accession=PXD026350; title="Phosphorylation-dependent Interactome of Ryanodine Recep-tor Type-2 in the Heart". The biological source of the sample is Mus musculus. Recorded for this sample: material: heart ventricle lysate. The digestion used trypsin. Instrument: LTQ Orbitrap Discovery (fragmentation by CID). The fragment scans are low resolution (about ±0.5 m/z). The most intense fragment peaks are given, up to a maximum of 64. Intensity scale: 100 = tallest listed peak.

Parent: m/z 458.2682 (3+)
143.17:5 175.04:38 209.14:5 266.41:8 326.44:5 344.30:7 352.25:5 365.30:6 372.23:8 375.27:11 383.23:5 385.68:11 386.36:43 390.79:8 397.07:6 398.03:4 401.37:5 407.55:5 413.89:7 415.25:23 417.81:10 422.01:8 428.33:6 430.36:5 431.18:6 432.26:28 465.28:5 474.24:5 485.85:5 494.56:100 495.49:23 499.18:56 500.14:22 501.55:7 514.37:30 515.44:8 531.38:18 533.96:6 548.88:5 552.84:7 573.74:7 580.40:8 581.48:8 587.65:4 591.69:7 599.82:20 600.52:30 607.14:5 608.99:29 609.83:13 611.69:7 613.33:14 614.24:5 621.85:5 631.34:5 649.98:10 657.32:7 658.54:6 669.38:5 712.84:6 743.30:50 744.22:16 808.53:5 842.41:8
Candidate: [+57.0215]-RGDLPFVVTRR
Est. probability: 0.55
Other contenders: RGD[+57.0215]LPFVVTRR, probability 0.35
Protein: Myosin-9 (Myh9, Q8VDD5)
Protein positions: 1923-1933
Assigned peaks (top candidate): y1 = 175.04; b6^2+ = 372.23; b3 = 386.36; y3-17 = 415.25; y3 = 432.26; y8^2+ = 494.56; b4 = 499.18; b4 13C = 500.14; y4-17 = 514.37; y4-17 13C = 515.44; y4 = 531.38; y10^2+ = 580.40; b10^2+ = 599.82; y5-17 = 613.33; y5-17 13C = 614.24; b6 = 743.30; b6 13C = 744.22; b7 = 842.41